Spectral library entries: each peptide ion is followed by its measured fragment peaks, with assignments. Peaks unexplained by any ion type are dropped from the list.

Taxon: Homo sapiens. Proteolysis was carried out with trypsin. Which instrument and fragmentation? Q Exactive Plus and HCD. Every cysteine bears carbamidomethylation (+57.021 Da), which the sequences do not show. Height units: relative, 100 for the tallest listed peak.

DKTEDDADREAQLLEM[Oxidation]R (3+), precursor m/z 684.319
101.071 (5) = Q immonium; 102.055 (5) = E immonium; 112.087 (4) = R-NH3 immonium; 175.119 (14) = y1; 226.118 (54) = b2-H2O;
227.102 (7) = b2-NH3; 244.129 (31) = b2; 258.158 (20) = y2-CH4SO; 322.154 (12) = y2; 327.167 (7) = b3-H2O;
345.176 (13) = b3; 387.197 (5) = y3-CH4SO; 451.198 (3) = y3; 500.282 (4) = y4-CH4SO; 549.306 (14) = y9-CH4SO(2+);
564.285 (5) = y4; 581.306 (9) = y9(2+); 589.245 (3) = b5; 613.371 (6) = y5-CH4SO; 642.337 (24) = y11-CH4SO(2+);
645.972 (5) = y16(3+); 662.985 (8) = precursor-CH4SO(3+); 674.341 (12) = y11(2+); 677.358 (4) = y5; 678.312 (5) = precursor-H2O(3+);
687.787 (3) = b12(2+); 699.850 (23) = y12-CH4SO(2+); 731.851 (13) = y12(2+); 741.422 (3) = y6-CH4SO; 757.366 (26) = y13-CH4SO(2+);
789.372 (15) = y13(2+); 821.886 (39) = y14-CH4SO(2+); 844.875 (4) = y14-H2O(2+); 853.884 (20) = y14(2+); 872.411 (100) = y15-CH4SO(2+);
895.404 (10) = y15-H2O(2+); 904.410 (42) = y15(2+); 1487.646 (3) = b13
Reliability: 0.99

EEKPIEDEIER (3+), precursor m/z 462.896
102.055 (86) = a1; 112.087 (5) = R-NH3 immonium; 157.108 (4) = y1-H2O; 158.092 (13) = y1-NH3; 175.119 (96) = y1;
183.149 (41) = internal PI-CO; 209.127 (4) = y3(2+); 211.144 (14) = internal PI; 215.139 (7) = internal IE-CO; 217.081 (13) = internal ED-CO;
225.122 (7) = internal IE-H2O; 226.155 (4) = internal KP; 227.066 (18) = internal ED-H2O; 231.097 (6) = a2; 241.081 (9) = b2-H2O;
243.134 (7) = internal IE; 245.076 (25) = internal ED; 286.150 (17) = y2-H2O; 287.134 (17) = y2-NH3; 304.161 (85) = y2;
339.238 (12) = internal KPI; 340.188 (11) = internal PIE; 369.177 (25) = b3-H2O; 387.186 (7) = b3; 400.219 (5) = y3-NH3;
417.245 (95) = y3; 455.215 (11) = internal PIED; 466.230 (44) = b4-H2O; 528.277 (31) = y4-H2O; 546.288 (57) = y4;
579.314 (75) = b5-H2O; 643.303 (5) = y5-H2O; 661.315 (100) = y5; 708.361 (10) = b6-H2O; 772.345 (27) = y6-H2O;
790.357 (23) = y6; 823.383 (11) = b7-H2O; 1000.491 (13) = y8
Reliability: 0.99